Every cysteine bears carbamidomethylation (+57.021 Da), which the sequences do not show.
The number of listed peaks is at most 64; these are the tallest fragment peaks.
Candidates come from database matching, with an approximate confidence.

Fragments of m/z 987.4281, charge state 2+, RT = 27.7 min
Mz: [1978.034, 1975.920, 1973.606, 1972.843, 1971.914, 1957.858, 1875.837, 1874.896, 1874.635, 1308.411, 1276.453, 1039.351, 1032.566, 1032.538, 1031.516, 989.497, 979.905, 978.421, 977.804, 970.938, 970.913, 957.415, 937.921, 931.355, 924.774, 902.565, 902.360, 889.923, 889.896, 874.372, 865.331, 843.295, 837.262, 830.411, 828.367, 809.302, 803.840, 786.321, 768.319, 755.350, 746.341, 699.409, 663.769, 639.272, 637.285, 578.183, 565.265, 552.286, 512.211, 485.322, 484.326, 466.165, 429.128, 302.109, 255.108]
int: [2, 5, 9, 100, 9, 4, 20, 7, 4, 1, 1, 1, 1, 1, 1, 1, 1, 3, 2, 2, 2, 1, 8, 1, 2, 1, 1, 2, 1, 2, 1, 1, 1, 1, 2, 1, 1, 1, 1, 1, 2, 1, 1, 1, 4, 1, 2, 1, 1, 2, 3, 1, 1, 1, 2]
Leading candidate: QVS[Phospho]AESSSSMNSNTPLVR
Confidence in the match: about even
Other possibilities: none found
Neutral mass: 1972.842 Da
Peak assignments:
466.165  b4
484.326  y4
578.183  b5-NH3
699.409  y6
746.341  y14-NH3++
978.421  p-H2O++
1031.516  y9

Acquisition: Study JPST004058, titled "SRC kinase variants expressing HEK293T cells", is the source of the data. Organism: Homo sapiens. Conditions of this sample: strain: HEK293T; material: cell lysate; extract: TiO2 phosphopeptide enrichment; genotype: GFP only (control). The digestion used trypsin.